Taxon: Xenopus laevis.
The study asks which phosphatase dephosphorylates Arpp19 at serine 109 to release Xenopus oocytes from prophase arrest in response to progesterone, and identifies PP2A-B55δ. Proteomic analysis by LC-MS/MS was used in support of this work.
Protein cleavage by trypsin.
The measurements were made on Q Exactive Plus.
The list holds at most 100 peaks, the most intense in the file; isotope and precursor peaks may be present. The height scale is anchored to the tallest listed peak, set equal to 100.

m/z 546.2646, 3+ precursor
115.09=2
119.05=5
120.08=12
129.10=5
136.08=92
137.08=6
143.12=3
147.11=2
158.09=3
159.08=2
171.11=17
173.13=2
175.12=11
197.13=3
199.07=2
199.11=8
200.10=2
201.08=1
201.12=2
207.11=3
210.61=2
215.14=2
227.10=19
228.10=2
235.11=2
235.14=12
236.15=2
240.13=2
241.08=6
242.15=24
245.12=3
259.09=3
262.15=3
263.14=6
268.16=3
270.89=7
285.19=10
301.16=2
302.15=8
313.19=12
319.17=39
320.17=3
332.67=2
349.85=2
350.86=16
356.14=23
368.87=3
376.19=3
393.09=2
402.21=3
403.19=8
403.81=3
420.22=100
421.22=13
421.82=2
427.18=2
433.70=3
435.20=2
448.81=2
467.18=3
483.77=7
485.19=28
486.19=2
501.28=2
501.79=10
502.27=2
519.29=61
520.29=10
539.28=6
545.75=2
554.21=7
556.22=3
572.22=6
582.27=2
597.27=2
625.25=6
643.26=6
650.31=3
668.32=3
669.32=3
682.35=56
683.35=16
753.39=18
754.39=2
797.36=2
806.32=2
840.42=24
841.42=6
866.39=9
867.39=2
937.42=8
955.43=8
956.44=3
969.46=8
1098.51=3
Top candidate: LGAAPEEESAYVTGSR
Chance of being right: 0.99
Could also be: none
PTMs: none | Precursor mass error: -1.3 ppm | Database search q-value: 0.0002 | Protein match: NSFL1 cofactor p47 (nsfl1c.L, Q7ZYT4) | Stretches of unproven order: L1-G2, P5-E6
Peak annotations:
175.12,y1
262.15,y2
319.17,y3
420.22,y4
210.61,y4++
519.29,y5
682.35,y6
753.39,y7
840.42,y8
969.46,y9
1098.51,y10
171.11,b2
242.15,b3
313.19,b4
539.28,b6
668.32,b7
797.36,b8
955.43,b10
158.09,y1-NH3
245.12,y2-NH3
301.16,y3-H2O
302.15,y3-NH3
402.21,y4-H2O
403.19,y4-NH3
501.28,y5-H2O
502.27,y5-NH3
332.67,y6-H2O++
650.31,b7-H2O
866.39,b9-H2O
937.42,b10-H2O
143.12,a2
285.19,a4
159.08,internal SA
173.13,internal VT-CO
199.11,internal PE-CO
200.10,internal GAA
201.12,internal VT
207.11,internal AY-CO
227.10,internal PE
235.11,internal AY
235.14,internal YV-CO
240.13,internal AAP
241.08,internal EE-H2O
259.09,internal EE
263.14,internal YV
356.14,internal PEE
427.18,internal APEE
485.19,internal PEEE
572.22,internal PEEES
643.26,internal PEEESA
136.08,imm(Y)
137.08,imm(Y) iso1
228.10,internal PE iso1
236.15,internal YV-CO iso1
320.17,y3 iso1
421.22,y4 iso1
486.19,internal PEEE iso1
520.29,y5 iso1
669.32,b7 iso1
683.35,y6 iso1
841.42,y8 iso1
867.39,b9-H2O iso1
956.44,b10 iso1